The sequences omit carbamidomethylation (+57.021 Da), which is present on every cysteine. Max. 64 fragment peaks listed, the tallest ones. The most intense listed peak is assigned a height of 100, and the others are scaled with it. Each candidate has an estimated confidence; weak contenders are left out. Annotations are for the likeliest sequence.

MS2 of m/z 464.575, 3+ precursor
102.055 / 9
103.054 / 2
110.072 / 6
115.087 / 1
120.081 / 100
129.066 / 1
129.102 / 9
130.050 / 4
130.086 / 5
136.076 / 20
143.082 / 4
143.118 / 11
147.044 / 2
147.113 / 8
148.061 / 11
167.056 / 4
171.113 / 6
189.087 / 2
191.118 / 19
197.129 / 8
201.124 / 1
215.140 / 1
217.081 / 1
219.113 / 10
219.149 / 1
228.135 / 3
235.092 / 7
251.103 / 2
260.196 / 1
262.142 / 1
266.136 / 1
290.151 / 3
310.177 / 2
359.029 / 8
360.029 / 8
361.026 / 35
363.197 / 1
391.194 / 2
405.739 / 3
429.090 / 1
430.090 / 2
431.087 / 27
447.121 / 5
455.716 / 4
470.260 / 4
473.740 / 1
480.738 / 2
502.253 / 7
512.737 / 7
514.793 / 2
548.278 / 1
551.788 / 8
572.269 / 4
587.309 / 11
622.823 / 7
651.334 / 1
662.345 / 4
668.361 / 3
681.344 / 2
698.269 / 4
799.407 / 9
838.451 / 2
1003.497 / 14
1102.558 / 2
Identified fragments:
120.081 F immonium
191.118 a2
1003.497 y9
587.309 y11++
148.061 y1
143.118 int. AV-CO
219.113 b2
102.055 E immonium
799.407 y7
551.788 y10++
197.129 int. LT-H2O
622.823 b12++
235.092 y2
502.253 y9++
110.072 H immonium
171.113 int. AV
662.345 y6
130.050 y1-H2O
143.082 int. AA
228.135 int. AVG
290.151 b3
189.087 int. TS
1102.558 y10
217.081 y2-H2O
115.087 int. AA-CO
215.140 int. LT
473.740 y8++
Hits: {"FAAVGFHRGLTSE": "confident"}
PTMs: none
Calculated mass: 1390.6993 Da
Matched intensity: 59%
Protein match: 17-beta-hydroxysteroid dehydrogenase 13 (HSD17B13, Q7Z5P4)
Residues: 190-202

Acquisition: The sample was obtained from Homo sapiens. Recorded for this sample: method: Q Exactive, LC-MS/MS. The peptide ions were fragmented by HCD.